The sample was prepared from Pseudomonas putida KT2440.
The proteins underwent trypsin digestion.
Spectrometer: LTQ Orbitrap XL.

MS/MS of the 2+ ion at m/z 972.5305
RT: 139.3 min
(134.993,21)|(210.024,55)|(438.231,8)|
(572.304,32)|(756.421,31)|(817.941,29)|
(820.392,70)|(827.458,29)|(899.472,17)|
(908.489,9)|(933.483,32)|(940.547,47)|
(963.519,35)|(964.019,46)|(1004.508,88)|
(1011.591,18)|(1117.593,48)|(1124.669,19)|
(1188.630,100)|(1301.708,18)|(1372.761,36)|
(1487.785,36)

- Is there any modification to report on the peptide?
  Negative.

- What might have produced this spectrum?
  {"KTQVDALAIAIGTSHGAYK": 0.99}

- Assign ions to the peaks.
  438.231 = y4, 572.304 = b5, 756.421 = b7, 817.941 = b17++, 820.392 = y8, 827.458 = b8, 899.472 = b18++, 908.489 = y18++, 933.483 = y9, 940.547 = b9, 963.519 = precursor-H2O++, 964.019 = precursor-NH3++, 1004.508 = y10, 1011.591 = b10, 1117.593 = y11, 1124.669 = b11, 1188.630 = y12, 1301.708 = y13, 1372.761 = y14, 1487.785 = y15

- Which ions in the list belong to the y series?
  y4, y8, y9, y10, y11, y12, y13, y14, y15 and y18.

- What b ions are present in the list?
  b5, b7, b8, b9, b10, b11, b17 and b18.